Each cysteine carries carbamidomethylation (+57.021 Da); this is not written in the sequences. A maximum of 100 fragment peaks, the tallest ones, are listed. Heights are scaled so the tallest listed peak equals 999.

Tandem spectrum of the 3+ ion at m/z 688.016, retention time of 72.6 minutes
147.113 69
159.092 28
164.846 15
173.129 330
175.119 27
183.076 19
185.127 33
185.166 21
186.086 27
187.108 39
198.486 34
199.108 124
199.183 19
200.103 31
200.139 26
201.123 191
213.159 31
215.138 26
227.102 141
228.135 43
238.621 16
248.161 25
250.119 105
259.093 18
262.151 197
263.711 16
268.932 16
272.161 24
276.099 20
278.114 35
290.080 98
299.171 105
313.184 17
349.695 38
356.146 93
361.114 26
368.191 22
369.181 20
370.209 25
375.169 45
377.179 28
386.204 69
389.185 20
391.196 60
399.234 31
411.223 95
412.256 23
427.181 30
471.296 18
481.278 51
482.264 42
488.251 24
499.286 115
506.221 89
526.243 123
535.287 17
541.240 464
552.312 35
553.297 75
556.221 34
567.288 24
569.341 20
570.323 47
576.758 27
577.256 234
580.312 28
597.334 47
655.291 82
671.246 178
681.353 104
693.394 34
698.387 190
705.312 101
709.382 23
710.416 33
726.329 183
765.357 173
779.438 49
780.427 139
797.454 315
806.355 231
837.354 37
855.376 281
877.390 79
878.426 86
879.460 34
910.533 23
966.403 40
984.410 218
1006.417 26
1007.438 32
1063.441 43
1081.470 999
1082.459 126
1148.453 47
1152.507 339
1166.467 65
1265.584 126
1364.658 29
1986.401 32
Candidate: SLANIAQVIAPEEAEDYTK
How sure: high
Mods: none | Intensity explained: 68% | Cleavages seen: 17 of 18 | Protein: Mannosyl-oligosaccharide glucosidase (SMACR_02532, A0A8S8ZRW4) | Organism: Sordaria macrospora | Order not shown by the fragments: S1-L2
Annotation: 147.113 = y1; 248.161 = y2; 411.223 = y3; 526.243 = y4; 655.291 = y5; 726.329 = y6; 855.376 = y7; 984.410 = y8; 1081.470 = y9; 541.240 = y9^2; 1152.507 = y10; 576.758 = y10^2; 1265.584 = y11; 1364.658 = y12; 201.123 = b2; 272.161 = b3; 386.204 = b4; 499.286 = b5; 570.323 = b6; 698.387 = b7; 797.454 = b8; 910.533 = b9; 837.354 = y7-18; 966.403 = y8-18; 1063.441 = y9-18; 368.191 = b4-18; 369.181 = b4-17; 481.278 = b5-18; 482.264 = b5-17; 552.312 = b6-18; 553.297 = b6-17; 681.353 = b7-17; 779.438 = b8-18; 780.427 = b8-17; 173.129 = a2; 471.296 = a5; 185.127 = internal LA; 185.166 = internal VI-28; 186.086 = internal AN; 199.108 = internal PE-28; 200.103 = internal AQ; 200.139 = internal NI-28; 213.159 = internal VI; 227.102 = internal PE; 228.135 = internal NI; 259.093 = internal EE; 299.171 = internal LAN; 356.146 = internal PEE; 370.209 = internal ANIA; 412.256 = internal LANI; 427.181 = internal APEE

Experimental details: The specimen is from Sordaria macrospora. Protein digestion was performed with trypsin.